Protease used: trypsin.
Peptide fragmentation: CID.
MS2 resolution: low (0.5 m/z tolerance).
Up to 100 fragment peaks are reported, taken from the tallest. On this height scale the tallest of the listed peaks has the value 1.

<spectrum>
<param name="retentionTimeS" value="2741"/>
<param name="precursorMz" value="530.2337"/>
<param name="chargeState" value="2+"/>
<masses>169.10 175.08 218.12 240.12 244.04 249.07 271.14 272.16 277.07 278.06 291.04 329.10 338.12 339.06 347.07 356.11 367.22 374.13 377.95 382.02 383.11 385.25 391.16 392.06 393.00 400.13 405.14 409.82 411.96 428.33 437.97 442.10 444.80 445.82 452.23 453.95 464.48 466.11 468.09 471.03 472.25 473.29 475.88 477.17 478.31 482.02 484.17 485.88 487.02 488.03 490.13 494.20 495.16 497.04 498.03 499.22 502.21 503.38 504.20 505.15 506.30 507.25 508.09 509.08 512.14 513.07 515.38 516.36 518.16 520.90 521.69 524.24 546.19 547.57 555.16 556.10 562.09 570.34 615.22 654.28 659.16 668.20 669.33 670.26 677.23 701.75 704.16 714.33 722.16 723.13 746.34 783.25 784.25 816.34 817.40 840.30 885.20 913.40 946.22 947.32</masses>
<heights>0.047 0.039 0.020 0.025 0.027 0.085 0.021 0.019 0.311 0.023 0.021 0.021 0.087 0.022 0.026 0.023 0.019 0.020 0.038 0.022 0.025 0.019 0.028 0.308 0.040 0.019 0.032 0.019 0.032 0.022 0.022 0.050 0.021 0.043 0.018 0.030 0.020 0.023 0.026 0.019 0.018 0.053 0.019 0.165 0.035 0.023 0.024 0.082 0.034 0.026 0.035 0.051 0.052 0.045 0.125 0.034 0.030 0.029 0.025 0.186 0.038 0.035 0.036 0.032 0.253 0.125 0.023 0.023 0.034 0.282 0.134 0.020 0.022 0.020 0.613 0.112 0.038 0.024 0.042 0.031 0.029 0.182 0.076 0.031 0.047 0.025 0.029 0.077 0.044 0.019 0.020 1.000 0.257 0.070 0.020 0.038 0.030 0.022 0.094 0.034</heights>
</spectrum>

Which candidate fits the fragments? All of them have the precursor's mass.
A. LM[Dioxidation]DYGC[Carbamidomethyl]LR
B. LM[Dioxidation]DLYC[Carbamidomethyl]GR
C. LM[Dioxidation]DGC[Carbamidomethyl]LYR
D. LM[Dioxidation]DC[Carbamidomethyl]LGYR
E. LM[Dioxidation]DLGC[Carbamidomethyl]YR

E; LM[Dioxidation]DLGC[Carbamidomethyl]YR.

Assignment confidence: fairly high
Peak assignments:
ion	m/z
y1	175.08
a2	249.07
b2	277.07
y2	338.12
b3	392.06
b3 isotope	393.00
a4	477.17
y3	498.03
y3 isotope	499.22
b4	505.15
b4 isotope	506.30
precursor-18^2+	520.90
y4	555.16
y4 isotope	556.10
b5	562.09
y5	668.20
y5 isotope	669.33
b6-18	704.16
b6	722.16
b6 isotope	723.13
y6	783.25
y6 isotope	784.25
b7	885.20
y7	946.22
y7 isotope	947.32